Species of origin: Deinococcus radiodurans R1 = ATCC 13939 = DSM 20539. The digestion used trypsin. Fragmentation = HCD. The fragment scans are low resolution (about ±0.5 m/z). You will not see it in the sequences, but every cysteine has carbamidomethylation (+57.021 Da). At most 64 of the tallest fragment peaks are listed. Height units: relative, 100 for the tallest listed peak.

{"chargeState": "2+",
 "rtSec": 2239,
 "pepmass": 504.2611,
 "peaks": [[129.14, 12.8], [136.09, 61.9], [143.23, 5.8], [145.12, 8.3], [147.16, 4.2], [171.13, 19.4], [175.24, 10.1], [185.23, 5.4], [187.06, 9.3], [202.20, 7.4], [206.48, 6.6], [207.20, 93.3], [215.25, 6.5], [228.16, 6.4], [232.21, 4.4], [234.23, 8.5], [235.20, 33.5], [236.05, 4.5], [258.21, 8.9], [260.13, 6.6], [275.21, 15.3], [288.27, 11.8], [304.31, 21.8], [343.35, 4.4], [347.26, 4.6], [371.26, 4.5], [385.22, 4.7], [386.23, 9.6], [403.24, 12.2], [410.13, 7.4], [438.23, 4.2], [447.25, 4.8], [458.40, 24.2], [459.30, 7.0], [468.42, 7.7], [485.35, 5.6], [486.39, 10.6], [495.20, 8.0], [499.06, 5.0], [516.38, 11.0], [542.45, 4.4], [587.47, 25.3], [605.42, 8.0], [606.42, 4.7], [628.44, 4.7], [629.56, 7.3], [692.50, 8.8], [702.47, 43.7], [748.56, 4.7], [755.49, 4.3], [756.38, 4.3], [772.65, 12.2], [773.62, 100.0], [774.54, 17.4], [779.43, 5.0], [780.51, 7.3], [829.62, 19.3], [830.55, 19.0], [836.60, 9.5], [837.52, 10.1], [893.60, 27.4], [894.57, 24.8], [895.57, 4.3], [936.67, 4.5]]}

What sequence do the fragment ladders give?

Neutral mass 1006.508 Da (precursor m/z 504.2611, 2+).

y-ion ladder, read starting at the C-terminus, from H2O plus a proton (19.018):
y1 147.16: +128.14 = K/Q
y ion 275.21: +128.05 = possibly K/Q, or A + G (order not shown)
y ion 516.38: +241.17 = possibly K/Q + L/I (order not shown)
y ion 587.47: +71.09 = A
y ion 702.47: +115.00 = D
y ion 773.62: +71.15 = A
y ion 936.67: +163.05 = Y
Between the last y ion and the whole peptide (MH+): 70.84 = A

Reading from the N-terminal end, the b series starts at a proton (1.007):
b2 235.20: +234.19 = possibly A + Y, or F + S, or H + P, or M(+15.99) + S (order not shown)
b ion 605.42: +370.22 = a gap that this step does not resolve

Given the precursor mass, the b ion at 605.42 and the y ion at 516.38 break bonds that are 113.28 apart: L/I
Given the precursor mass, the b ion at 605.42 and the y ion at 275.21 break bonds that are 127.89 apart: K/Q

Sequence with mass gaps: AYADAL(K/Q)(128.05 Da)(K/Q). Leu and Ile weigh the same, so both are written L.

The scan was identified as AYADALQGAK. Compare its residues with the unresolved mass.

GA weighs 128.059, for the gap of 128.05.
Its calculated mass is 1006.508 Da, and the precursor gives 1006.508.

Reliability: firm
What each peak is:
* 129.14 = y1-18
* 136.09 = imm. Y
* 147.16 = y1
* 207.20 = a2
* 235.20 = b2
* 258.21 = y3-17
* 275.21 = y3
* 288.27 = b3-18
* 385.22 = y4-18
* 386.23 = y4-17
* 403.24 = b4-18 or y4
* 516.38 = y5
* 587.47 = y6
* 605.42 = b6
* 702.47 = y7
* 755.49 = y8-18
* 756.38 = y8-17
* 773.62 = y8
* 774.54 = y8 M+1
* 936.67 = y9